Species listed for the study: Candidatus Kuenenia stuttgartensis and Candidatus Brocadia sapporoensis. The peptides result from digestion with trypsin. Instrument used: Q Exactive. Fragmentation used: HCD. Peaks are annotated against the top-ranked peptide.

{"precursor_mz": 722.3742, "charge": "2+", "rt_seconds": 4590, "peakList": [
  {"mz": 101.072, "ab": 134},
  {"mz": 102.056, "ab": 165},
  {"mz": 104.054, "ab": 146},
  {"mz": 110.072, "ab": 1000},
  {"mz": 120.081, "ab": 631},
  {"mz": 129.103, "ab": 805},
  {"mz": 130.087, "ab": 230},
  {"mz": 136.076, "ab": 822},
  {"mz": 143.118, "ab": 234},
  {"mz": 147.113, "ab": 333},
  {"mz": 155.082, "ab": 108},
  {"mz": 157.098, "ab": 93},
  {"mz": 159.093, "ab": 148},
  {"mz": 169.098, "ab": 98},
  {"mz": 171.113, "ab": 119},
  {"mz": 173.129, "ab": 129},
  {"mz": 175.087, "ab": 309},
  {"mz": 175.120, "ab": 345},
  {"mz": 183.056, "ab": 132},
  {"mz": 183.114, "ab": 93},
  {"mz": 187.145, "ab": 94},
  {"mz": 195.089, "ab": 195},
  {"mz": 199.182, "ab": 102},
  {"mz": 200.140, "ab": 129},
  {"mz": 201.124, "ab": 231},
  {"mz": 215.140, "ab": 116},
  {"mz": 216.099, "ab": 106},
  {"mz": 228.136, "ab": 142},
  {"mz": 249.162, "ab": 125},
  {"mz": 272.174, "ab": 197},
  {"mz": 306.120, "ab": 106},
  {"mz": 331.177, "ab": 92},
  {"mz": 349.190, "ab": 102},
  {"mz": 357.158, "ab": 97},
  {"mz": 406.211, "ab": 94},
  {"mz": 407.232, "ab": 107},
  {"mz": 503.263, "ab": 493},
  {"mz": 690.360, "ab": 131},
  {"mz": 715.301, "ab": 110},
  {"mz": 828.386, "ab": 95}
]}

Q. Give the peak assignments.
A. 147.113 is y1 +K; 349.190 is y2 +W(+15.99); 406.211 is y3 +G; 503.263 is y4 +P; 195.089 is b2 +HG; 715.301 is b6; 828.386 is b7 +L; 129.103 is y1-H2O; 130.087 is y1-NH3; 331.177 is y2-H2O; 306.120 is b3-H2O; 155.082 is internal PG; 357.158 is internal PGW(+15.99); 102.056 is immonium E; 110.072 is immonium H; 136.076 is immonium Y; 159.093 is immonium W

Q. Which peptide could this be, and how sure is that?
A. HGEYLDLLPGW(+15.99)K (prob. 90%)

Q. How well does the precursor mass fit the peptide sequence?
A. By calculation the m/z is 722.3670, which means an error of +10.0 ppm.